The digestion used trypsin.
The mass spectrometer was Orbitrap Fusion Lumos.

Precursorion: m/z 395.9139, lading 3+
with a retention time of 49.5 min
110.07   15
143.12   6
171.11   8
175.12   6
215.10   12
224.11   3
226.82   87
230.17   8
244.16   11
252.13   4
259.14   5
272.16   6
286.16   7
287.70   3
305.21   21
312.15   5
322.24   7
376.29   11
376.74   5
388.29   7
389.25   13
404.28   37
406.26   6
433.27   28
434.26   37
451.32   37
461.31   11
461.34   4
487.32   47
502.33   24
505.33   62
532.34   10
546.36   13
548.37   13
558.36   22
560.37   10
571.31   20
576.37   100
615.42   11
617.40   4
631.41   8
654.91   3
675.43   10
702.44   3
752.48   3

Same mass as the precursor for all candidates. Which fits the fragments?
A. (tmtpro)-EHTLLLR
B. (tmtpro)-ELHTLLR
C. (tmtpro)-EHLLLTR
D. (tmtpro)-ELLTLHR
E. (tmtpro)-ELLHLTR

(tmtpro)-EHLLLTR, choice C.

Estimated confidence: confident, 98%
Peak identities: 434.26 b1, 502.33 y4, 305.21 tag ion, 571.31 b2, 110.07 immonium H, 389.25 y3, 615.42 y5, 286.16 b2^2+, 175.12 y1, 406.26 a1, 259.14 y2-17, 376.74 y6^2+, 752.48 y6